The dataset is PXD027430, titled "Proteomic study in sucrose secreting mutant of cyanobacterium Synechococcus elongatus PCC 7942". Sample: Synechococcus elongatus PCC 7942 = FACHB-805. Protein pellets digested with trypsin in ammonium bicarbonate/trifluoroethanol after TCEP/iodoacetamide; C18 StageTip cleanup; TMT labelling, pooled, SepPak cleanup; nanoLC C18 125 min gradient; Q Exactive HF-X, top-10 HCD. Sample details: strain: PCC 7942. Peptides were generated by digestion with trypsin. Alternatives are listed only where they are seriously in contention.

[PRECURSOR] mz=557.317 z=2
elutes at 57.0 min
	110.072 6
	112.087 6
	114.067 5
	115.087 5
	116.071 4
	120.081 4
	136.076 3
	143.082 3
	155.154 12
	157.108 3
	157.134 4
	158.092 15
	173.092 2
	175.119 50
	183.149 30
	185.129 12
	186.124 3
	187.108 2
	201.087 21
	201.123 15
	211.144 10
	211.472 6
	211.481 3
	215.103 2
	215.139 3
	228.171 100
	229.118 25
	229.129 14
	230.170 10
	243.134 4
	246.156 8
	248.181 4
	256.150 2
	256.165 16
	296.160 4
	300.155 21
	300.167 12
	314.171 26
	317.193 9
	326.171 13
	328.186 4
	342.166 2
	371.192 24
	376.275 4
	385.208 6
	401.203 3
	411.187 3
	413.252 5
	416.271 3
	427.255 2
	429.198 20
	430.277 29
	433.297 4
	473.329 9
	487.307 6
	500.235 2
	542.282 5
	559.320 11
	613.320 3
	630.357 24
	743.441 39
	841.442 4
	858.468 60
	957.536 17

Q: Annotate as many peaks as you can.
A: 175.119: y(1) +R, 246.156: y(2) +A, 317.193: y(3) +A, 430.277: y(4) +I, 559.320: y(5) +E, 157.108: y(1)-H2O, 158.092: y(1)-NH3, 229.129: y(2)-NH3, 300.167: y(3)-NH3, 413.252: y(4)-NH3, 256.165: int. IAA, 296.160: int. EIA-H2O, 300.155: int. GEI, 314.171: int. EIA, 371.192: int. GEIA, 385.208: int. EIAA, 112.087: Imm-R-NH3

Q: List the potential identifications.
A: RPLMGEIAAR (0.90)

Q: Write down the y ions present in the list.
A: y1, y2, y3, y4 and y5.

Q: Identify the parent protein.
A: UDP-N-acetylmuramoyl-L-alanyl-D-glutamate--2,6-diaminopimelate ligase (murE, Q31N55), residues 395 to 404; the same sequence is also encoded elsewhere (other genes: 1).

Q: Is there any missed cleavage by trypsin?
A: None were missed.